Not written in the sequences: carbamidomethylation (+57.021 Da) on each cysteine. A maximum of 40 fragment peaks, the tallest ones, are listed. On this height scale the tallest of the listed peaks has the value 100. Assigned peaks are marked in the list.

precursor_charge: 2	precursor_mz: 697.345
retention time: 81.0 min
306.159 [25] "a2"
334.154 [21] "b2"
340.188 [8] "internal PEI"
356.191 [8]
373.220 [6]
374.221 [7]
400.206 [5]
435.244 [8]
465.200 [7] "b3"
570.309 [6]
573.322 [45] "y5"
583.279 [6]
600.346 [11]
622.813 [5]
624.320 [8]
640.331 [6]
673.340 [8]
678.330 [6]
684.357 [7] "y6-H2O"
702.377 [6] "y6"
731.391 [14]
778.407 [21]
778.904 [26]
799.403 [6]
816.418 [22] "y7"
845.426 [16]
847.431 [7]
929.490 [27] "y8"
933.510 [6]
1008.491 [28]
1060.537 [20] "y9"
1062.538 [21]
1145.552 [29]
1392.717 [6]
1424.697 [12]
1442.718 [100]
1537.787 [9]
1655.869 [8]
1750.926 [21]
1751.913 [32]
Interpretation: FWMLNEPEISK - 0.99
Theoretical neutral mass: 1392.6748 Da
Explained intensity: 29%
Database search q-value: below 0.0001
Protein match: Uncharacterized protein C962.01 (SPCC962.01, O14065)
Residues: 280-290
Order not fixed by the main ion series: F1-W2, P7-K11

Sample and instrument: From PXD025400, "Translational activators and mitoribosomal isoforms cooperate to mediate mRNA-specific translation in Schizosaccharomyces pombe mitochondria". The analysed material came from Schizosaccharomyces pombe 927. Sample details: material: mitochondria; extract: anti-cMyc immunoprecipitate. Protease used: trypsin. Mass spectrometer: timsTOF Pro.